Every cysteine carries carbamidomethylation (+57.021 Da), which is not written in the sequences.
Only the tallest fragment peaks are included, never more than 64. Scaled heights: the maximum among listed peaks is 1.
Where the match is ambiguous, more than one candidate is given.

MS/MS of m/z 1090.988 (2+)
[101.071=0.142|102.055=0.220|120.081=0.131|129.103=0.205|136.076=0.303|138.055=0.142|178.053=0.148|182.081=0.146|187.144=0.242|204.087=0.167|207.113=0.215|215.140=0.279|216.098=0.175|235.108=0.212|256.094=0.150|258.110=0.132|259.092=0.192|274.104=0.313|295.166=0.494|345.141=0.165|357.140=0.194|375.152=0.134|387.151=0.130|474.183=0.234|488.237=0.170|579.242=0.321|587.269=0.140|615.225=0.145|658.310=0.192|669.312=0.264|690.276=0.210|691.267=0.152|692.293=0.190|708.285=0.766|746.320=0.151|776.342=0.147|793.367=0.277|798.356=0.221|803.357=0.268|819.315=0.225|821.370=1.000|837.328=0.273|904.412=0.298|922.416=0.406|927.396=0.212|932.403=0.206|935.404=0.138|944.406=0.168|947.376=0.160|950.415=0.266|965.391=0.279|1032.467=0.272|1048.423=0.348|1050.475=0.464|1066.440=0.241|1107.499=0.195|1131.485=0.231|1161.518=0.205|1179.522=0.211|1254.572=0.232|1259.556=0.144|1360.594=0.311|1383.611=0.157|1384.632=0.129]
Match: AYSQEEITQGFEETGDTLY (confidence 99%)
PTMs: none
Elemental formula: C95H137N21O38
Theoretical neutral mass: 2179.9433 Da
Bond coverage: 12 of 18
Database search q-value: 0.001
Peptide ends: one end was not made by the enzyme
Stretches of unproven order: A1-Y2, S3-E5, T14-T17
Labelled peaks: 101.07 (Q immonium), 102.06 (E immonium), 120.08 (F immonium), 136.08 (Y immonium), 182.08 (y1), 187.14 (internal IT-CO), 207.11 (a2), 215.14 (internal IT), 216.10 (internal SQ), 235.11 (b2), 256.09 (internal TGD-H2O), 258.11 (internal QE), 259.09 (internal EE), 274.10 (internal TGD), 295.17 (y2), 345.14 (internal SQE), 375.15 (internal TGDT), 387.15 (internal QEE), 474.18 (internal SQEE), 579.24 (b5), 669.31 (y6), 690.28 (b6-H2O), 708.29 (b6), 798.36 (y7), 803.36 (b7-H2O), 821.37 (b7), 904.41 (b8-H2O), 922.42 (b8), 927.40 (y8), 1032.47 (b9-H2O), 1050.48 (b9), 1107.50 (b10), 1131.49 (y10), 1254.57 (b11), 1259.56 (y11), 1360.59 (y12), 1383.61 (b12)

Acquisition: The sample analysed here came from Homo sapiens. The sample: genotype: PCSK1 and PCSK2 double knockout. Proteolysis: trypsin. Run on Orbitrap Exploris 480.